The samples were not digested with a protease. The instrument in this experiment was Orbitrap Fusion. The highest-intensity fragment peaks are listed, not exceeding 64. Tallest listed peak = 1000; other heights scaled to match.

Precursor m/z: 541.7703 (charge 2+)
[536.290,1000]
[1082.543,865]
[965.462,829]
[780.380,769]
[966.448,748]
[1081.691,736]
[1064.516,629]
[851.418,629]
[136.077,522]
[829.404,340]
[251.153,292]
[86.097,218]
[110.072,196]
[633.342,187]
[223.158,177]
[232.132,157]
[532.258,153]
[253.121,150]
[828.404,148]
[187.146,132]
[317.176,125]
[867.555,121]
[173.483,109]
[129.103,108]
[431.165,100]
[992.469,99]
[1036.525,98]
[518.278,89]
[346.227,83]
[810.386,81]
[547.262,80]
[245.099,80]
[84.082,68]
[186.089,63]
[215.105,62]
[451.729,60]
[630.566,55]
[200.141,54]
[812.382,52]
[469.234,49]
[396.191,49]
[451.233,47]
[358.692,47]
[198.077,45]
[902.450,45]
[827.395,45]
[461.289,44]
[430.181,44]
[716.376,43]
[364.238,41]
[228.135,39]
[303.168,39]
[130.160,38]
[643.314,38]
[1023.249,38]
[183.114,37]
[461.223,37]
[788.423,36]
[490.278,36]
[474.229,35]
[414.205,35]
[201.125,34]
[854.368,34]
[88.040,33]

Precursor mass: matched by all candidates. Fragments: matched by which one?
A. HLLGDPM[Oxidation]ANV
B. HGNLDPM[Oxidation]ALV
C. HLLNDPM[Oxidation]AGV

Answer: A

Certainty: 99%
Peaks accounted for:
232.132 → y2+
303.168 → y3+
547.262 → y5+
251.153 → b2+
364.238 → b3+
536.290 → b5+
633.342 → b6+
317.176 → b6++
780.380 → b7+
851.418 → b8+
965.462 → b9+
215.105 → y2-NH3+
346.227 → b3-H2O+
518.278 → b5-H2O+
474.229 → b9-H2O++
223.158 → a2+
1082.543 → p+
186.089 → int AN
245.099 → int PM[Oxidation]
430.181 → int PM[Oxidation]AN
431.165 → int DPM[Oxidation]A
86.097 → imm. L/I
88.040 → imm. D
110.072 → imm. H